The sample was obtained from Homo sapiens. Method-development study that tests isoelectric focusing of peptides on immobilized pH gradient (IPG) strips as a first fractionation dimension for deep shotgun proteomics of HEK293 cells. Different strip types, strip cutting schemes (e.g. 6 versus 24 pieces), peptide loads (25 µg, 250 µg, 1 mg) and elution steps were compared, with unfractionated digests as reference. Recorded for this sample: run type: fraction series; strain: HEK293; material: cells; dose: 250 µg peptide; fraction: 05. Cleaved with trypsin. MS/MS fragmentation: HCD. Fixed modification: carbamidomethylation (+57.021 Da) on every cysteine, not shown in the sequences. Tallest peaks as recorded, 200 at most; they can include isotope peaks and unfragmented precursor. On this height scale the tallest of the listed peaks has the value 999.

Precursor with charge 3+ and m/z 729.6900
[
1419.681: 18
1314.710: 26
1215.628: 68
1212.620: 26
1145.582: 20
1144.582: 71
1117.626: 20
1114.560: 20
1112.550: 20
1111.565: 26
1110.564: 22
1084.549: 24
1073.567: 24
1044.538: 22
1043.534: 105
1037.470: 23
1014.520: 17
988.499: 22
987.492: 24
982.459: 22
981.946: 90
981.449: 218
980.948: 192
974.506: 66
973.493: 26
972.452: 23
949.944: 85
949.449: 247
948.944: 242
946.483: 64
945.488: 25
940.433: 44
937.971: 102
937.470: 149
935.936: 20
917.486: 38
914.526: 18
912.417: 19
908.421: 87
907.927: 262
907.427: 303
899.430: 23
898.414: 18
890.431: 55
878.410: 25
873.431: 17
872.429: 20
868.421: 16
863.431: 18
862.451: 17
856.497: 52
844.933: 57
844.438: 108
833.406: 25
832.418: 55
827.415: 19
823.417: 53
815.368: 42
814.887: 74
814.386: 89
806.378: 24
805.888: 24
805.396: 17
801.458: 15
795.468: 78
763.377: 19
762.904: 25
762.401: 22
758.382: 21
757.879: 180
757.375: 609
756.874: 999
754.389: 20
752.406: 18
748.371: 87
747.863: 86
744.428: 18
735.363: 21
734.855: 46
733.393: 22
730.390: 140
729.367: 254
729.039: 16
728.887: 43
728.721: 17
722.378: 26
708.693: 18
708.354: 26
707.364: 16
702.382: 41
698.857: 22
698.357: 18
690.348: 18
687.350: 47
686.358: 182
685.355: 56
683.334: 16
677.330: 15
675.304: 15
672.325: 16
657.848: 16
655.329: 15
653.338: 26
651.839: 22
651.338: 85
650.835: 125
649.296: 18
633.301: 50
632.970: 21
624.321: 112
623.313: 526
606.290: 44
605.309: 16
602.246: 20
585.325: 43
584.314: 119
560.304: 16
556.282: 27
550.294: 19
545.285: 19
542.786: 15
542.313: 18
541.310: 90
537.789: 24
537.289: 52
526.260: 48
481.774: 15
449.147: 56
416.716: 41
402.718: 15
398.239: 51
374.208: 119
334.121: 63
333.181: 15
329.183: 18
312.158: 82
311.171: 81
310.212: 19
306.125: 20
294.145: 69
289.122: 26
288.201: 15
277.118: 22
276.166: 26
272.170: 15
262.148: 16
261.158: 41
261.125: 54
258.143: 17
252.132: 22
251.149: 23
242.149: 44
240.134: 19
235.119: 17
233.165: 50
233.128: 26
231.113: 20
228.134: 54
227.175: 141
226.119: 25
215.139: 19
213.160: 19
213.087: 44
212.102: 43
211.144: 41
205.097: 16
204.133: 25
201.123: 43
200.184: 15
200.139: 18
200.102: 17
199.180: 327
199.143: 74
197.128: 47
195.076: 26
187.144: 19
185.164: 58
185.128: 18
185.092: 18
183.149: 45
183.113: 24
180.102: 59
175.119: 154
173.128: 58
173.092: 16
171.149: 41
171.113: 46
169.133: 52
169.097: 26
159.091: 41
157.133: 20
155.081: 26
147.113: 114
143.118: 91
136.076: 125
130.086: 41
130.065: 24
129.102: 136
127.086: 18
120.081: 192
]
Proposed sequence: LIM(ox)WDPDRYGTTVPYTSR (prob. 99%)
Mods: oxidation on M3
Elemental formula: C98H147N25O30S
Monoisotopic mass: 2186.0466 Da
Precursor error: +0.7 ppm
Matched intensity: 54%
Observed mass: 2186.048 Da
Stretches of unproven order: R8-T11, Y15-T16
Labelled peaks: imm Y (136.076) | imm W (159.091) | int. VP-CO (169.133) | int. TV-CO (173.128) | y1 (175.119) | int. TV-H2O (183.113) | int. DP-CO (185.092) | int. VP (197.128) | a2 (199.180) | a2 13C (200.184) | int. TV (201.123) | int. DP (213.087) | b2 (227.175) | int. IM(ox) (261.125) | y2 (262.148) | int. M(ox)W-CO (306.125) | b3-CH4SO (310.212) | y5 2+ (312.158) | int. M(ox)W (334.121) | b3 (374.208) | int. M(ox)WD (449.147) | y4 (526.260) | y5-H2O (605.309) | y5-NH3 (606.290) | y5 (623.313) | y5 13C (624.321) | y11 2+ (650.835) | y11 2+ 13C (651.338) | y11 2+ 13C2 (651.839) | b5 (675.304) | y12 2+ (708.354) | y6 (722.378) | y13-H2O 2+ (747.863) | y13-NH3 2+ (748.371) | y13 2+ (756.874) | y13 2+ 13C (757.375) | y13 2+ 13C2 (757.879) | y13 2+ 13C3 (758.382) | y14-H2O 2+ (805.396) | y14-NH3 2+ (805.888) | y14 2+ (814.386) | y14 2+ 13C (814.887) | y7 (823.417) | y15-H2O 2+ (898.414) | y15 2+ (907.427) | y15 2+ 13C (907.927) | y15 2+ 13C2 (908.421) | y16-CH4SO 2+ (948.944) | y16-CH4SO 2+ 13C (949.449) | y16-CH4SO 2+ 13C2 (949.944) | y16 2+ (980.948) | y16 2+ 13C (981.449) | y16 2+ 13C2 (981.946) | y17 2+ (1037.470)